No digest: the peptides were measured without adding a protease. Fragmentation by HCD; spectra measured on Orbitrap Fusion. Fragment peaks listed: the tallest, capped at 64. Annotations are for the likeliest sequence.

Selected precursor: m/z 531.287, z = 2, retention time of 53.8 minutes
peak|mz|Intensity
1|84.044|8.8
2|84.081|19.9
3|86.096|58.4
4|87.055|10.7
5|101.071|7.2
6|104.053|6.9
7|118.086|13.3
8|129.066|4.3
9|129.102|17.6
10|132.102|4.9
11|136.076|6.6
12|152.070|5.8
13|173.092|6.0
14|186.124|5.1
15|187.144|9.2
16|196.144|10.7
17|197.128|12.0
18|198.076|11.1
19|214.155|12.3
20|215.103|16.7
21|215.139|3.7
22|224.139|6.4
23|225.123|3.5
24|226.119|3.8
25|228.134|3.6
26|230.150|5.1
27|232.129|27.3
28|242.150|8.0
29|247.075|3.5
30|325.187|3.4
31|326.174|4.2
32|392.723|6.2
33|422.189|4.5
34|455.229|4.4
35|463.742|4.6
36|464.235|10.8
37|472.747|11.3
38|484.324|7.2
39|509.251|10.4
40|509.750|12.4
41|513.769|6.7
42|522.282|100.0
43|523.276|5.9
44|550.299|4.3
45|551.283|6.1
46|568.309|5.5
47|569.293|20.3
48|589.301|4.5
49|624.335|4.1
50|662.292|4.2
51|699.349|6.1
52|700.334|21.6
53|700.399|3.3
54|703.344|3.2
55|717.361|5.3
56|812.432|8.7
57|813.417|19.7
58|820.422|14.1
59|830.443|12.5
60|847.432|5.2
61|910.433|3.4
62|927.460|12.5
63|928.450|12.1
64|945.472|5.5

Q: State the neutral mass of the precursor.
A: Result 1060.559 Da; calc: (m/z − 1.00728) × 2.

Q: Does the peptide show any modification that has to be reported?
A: The answer is no.

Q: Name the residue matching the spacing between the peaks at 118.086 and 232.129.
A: The gap equals 114.043 and corresponds to asparagine (N), which has a residue mass of 114.043.

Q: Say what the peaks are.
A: y1+ +V at 118.086 | y2+ +N at 232.129 | y7+ at 820.422 | b2+ +QL at 242.150 | b6+ at 717.361 | b7+ +I at 830.443 | b8++ +N at 472.747 | y2-NH3+ at 215.103 | b2-H2O+ at 224.139 | b2-NH3+ at 225.123 | b3-H2O+ at 325.187 | b3-NH3+ at 326.174 | b5-H2O+ at 568.309 | b5-NH3+ at 569.293 | b6-H2O+ at 699.349 | b6-NH3+ at 700.334 | b7-H2O+ at 812.432 | b7-NH3+ at 813.417 | b8-NH3+ at 927.460 | b8-H2O++ at 463.742 | b8-NH3++ at 464.235 | a1+ at 101.071 | a2+ at 214.155 | prec-H2O++ at 522.282 | internal-LT-CO at 187.144 | internal-LT-H2O at 197.128 | internal-LT at 215.139 | internal-IN at 228.134 | internal-TK at 230.150 | internal-DM at 247.075 | imm(Q-NH3) at 84.044 | imm(K-NH3) at 84.081 | imm(L/I) at 86.096 | imm(N) at 87.055 | imm(M) at 104.053

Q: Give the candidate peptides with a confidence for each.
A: QLTKDMINV (prob. 99%)

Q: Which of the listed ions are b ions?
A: b2, b6, b7 and b8.

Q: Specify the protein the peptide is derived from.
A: Glycine--tRNA ligase (GARS1, P41250), residues 550 to 558.